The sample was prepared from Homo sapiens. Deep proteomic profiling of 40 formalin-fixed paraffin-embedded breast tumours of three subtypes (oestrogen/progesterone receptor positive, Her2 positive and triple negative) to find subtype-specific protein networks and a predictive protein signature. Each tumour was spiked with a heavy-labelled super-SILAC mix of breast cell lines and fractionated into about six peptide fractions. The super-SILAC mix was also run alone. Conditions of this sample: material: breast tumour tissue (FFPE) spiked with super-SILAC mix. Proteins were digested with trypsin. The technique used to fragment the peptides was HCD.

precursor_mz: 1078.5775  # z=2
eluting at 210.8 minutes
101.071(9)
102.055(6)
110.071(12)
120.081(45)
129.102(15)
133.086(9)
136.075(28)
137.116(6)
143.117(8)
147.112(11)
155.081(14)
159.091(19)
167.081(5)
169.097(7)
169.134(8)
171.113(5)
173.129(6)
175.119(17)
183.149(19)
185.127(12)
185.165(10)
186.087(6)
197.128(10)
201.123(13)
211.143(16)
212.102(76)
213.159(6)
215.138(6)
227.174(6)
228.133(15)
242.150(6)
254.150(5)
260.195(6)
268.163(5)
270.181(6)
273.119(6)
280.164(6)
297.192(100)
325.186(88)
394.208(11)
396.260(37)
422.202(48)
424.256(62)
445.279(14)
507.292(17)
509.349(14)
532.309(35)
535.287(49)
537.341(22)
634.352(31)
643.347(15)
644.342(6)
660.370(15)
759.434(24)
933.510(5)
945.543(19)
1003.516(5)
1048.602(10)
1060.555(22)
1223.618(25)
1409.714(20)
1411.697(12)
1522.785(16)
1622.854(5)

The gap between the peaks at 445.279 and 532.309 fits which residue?
Difference 87.030, in line with serine (S) (residue mass 87.032).

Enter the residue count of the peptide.
Peptide length = 20 residues.

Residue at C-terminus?
Lysine (K)

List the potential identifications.
(pyro)-QVPGGLVLWYDSVVQSGQLK (99%)

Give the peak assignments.
147.112 → y1
260.195 → y2
445.279 → y4
532.309 → y5
660.370 → y6
759.434 → y7
945.543 → y9
1060.555 → y10
1223.618 → y11
1409.714 → y12
1522.785 → y13
422.202 → b5
535.287 → b6
634.352 → b7
933.510 → b9
129.102 → y1-H2O
643.347 → y6-NH3
280.164 → a3
394.208 → a5
507.292 → a6
212.102 → internal-PGG
228.133 → internal-GGL
254.150 → internal-VPG
270.181 → internal-GLV
273.119 → internal-QSG
325.186 → internal-PGGL
424.256 → internal-PGGLV
537.341 → internal-PGGLVL
101.071 → Imm-Q
136.075 → Imm-Y
159.091 → Imm-W